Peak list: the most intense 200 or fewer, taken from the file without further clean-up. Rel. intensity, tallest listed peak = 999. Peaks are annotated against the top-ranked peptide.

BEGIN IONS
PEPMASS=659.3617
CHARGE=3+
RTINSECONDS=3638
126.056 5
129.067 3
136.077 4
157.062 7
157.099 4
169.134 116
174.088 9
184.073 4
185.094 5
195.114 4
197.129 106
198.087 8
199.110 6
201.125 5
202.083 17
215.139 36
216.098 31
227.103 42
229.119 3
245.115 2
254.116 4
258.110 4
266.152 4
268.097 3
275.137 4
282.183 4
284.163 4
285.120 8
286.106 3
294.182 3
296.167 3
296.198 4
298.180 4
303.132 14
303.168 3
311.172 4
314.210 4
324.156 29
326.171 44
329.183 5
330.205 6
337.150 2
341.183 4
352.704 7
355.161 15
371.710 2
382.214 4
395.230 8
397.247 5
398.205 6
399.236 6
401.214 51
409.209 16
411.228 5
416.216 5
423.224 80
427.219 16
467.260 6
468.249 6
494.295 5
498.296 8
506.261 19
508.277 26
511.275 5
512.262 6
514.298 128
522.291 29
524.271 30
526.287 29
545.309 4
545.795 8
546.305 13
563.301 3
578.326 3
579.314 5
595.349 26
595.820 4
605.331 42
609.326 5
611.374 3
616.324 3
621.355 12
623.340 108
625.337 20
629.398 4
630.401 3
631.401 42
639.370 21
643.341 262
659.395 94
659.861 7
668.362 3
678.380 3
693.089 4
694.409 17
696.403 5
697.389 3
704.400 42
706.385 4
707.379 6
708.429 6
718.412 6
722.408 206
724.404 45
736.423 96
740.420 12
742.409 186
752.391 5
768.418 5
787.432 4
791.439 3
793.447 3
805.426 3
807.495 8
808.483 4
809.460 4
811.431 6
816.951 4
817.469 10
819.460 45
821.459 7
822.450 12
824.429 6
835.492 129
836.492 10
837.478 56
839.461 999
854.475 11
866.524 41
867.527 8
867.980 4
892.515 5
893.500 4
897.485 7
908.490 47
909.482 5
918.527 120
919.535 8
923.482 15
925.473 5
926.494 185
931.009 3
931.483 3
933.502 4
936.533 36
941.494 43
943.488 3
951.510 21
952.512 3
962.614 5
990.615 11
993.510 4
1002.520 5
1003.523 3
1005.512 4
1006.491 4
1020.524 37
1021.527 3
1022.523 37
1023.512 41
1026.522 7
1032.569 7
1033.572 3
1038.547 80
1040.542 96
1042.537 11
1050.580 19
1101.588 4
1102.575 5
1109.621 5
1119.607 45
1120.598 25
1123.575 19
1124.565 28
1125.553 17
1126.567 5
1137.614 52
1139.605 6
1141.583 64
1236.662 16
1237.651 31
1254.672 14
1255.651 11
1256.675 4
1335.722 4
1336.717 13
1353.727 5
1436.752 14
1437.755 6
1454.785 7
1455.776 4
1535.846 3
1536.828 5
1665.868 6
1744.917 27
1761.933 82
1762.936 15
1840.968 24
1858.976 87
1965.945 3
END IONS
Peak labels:
  245.115 y2
  401.214 y3
  514.298 y4
  643.341 y5
  742.409 y6
  371.710 y6++
  839.461 y7
  926.494 y8
  1040.542 y9
  1141.583 y10
  1254.672 y11
  1353.727 y12
  1454.785 y13
  197.129 b2
  294.182 b3
  423.224 b4
  522.291 b5
  623.340 b6
  722.408 b7
  835.492 b8
  936.533 b9
  1050.580 b10
  1137.614 b11
  931.009 b17++
  227.103 y2-H2O
  724.404 y6-H2O
  821.459 y7-H2O
  411.228 y7-H2O++
  908.490 y8-H2O
  1022.523 y9-H2O
  1023.512 y9-NH3
  512.262 y9-NH3++
  1123.575 y10-H2O
  1124.565 y10-NH3
  1236.662 y11-H2O
  1237.651 y11-NH3
  1335.722 y12-H2O
  1336.717 y12-NH3
  668.362 y12-H2O++
  1535.846 y14-H2O
  1536.828 y14-NH3
  768.418 y14-H2O++
  1665.868 y15-NH3
  1761.933 y16-H2O
  1858.976 y17-H2O
  605.331 b6-H2O
  704.400 b7-H2O
  918.527 b9-H2O
  1032.569 b10-H2O
  1119.607 b11-H2O
  169.134 a2
  395.230 a4
  494.295 a5
  595.349 a6
  694.409 a7
  807.495 a8
  1109.621 a11
  157.099 int(SP-CO)
  174.088 int(NS-CO)
  184.073 int(NS-H2O)
  185.094 int(SP)
  195.114 int(PP)
  198.087 int(TN-H2O)
  201.125 int(VT)
  202.083 int(NS)
  215.139 int(LT)
  216.098 int(TN)
  229.119 int(EV)
  266.152 int(SPV-H2O)
  284.163 int(SPV)
  285.120 int(TNS-H2O)
  296.198 int(TVL-H2O)
  303.132 int(TNS)
  311.172 int(LTN-H2O)
  314.210 int(TVL)
  324.156 int(PPE)
  326.171 int(PEV)
  329.183 int(LTN)
  398.205 int(NSPV)
  399.236 int(ELR)
  416.216 int(LTNS)
  427.219 int(PEVT)
  524.271 int(PPEVT)
  526.287 int(PEVTV)
  639.370 int(PEVTVL)
  836.492 b8 isotope
  919.535 b9-H2O isotope
  1033.572 b10-H2O isotope
  1455.776 y13 isotope
  1762.936 y16-H2O isotope
Call: VPPEVTVLTNSPVELREP (very high, 98%)
Modifications: none | Chemical formula: C88H146N22O29 | Protein: HLA class II histocompatibility antigen, DR alpha chain (HLA-DRA, P01903) | Residues: 110-127 | Taxon: Homo sapiens | Precursor neutral mass: 1975.063 Da | Residues whose order the peaks leave open: V1-P2

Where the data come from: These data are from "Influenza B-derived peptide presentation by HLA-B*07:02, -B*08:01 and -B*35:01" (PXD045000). Species sampled: Homo sapiens. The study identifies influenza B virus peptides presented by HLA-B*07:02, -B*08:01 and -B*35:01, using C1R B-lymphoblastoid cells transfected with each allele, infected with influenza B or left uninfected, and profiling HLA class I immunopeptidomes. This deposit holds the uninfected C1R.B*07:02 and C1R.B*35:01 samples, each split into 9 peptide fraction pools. Digestion protocol: none (no protease). Acquisition instrument: Q Exactive.